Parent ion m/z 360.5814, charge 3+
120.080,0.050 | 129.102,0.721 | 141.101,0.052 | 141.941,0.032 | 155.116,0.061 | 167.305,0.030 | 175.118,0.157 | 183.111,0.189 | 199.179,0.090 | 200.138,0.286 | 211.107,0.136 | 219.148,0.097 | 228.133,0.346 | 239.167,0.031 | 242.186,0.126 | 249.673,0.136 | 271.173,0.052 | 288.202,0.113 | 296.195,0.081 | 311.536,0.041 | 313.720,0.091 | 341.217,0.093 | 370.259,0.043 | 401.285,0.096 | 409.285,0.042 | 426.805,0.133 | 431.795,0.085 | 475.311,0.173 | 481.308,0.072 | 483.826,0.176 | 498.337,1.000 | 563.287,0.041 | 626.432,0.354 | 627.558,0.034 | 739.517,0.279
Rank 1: LNLLKPLIR - 0.99
Modified residues: none
Monoisotopic mass: 1078.7226 Da
Precursor mass error: -0.3 ppm
Intensity explained: 70%
Bonds covered: 8 of 8
From protein: PCI domain-containing protein 2 homolog (C27F2.10, Q95QU0)
Location: 196-204
Observed mass: 1078.722 Da
Fragment ions: 175.118 is y1, 200.138 is a2, 211.107 is b2-NH3, 228.133 is b2, 242.186 is int. LK, 249.673 is y4++, 271.173 is y2-NH3, 288.202 is y2, 313.720 is y5++, 341.217 is b3, 370.259 is y6++, 401.285 is y3, 426.805 is y7++, 475.311 is y8-NH3++, 481.308 is y4-NH3, 483.826 is y8++, 498.337 is y4, 626.432 is y5, 739.517 is y6

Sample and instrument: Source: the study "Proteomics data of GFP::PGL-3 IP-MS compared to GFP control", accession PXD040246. Source species: Caenorhabditis elegans. Protein cleavage by trypsin. Instrument and fragmentation method: Orbitrap Exploris 480, HCD.